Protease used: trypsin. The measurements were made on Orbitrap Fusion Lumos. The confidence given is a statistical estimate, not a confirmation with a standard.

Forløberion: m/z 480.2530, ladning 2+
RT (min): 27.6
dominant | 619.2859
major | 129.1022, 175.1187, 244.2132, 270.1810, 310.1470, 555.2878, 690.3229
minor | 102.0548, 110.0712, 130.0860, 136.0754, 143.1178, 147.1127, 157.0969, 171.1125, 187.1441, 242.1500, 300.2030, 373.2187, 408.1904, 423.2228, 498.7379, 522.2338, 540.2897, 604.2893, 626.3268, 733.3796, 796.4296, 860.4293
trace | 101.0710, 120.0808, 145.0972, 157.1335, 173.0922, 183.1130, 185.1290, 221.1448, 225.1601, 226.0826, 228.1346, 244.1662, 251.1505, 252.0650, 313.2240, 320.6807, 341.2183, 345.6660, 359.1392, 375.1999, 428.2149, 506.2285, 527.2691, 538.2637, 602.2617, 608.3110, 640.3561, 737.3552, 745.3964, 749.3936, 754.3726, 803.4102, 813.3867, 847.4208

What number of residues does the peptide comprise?
The peptide is 9 residues long.

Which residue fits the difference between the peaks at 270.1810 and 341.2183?
Peak-to-peak difference 71.0373; matches alanine (A), residue mass 71.0371.

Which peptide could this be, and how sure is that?
VGLAPNM[Oxidation]NK
Posterior probability: 0.99
Runners-up: none

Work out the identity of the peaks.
[(147.1127, "y1"), (408.1904, "y3"), (522.2338, "y4"), (619.2859, "y5"), (310.1470, "y5++"), (690.3229, "y6"), (345.6660, "y6++"), (803.4102, "y7"), (860.4293, "y8"), (157.0969, "b2"), (270.1810, "b3"), (341.2183, "b4"), (813.3867, "b8"), (130.0860, "y1-NH3"), (555.2878, "y5-CH4SO"), (602.2617, "y5-NH3"), (626.3268, "y6-CH4SO"), (796.4296, "y8-CH4SO"), (749.3936, "b8-CH4SO"), (129.1022, "a2"), (313.2240, "a4"), (143.1178, "int(GL-CO)"), (157.1335, "int(LA-CO)"), (171.1125, "int(GL)"), (185.1290, "int(LA)"), (242.1500, "int(GLA)"), (359.1392, "int(PNM[Oxidation])")]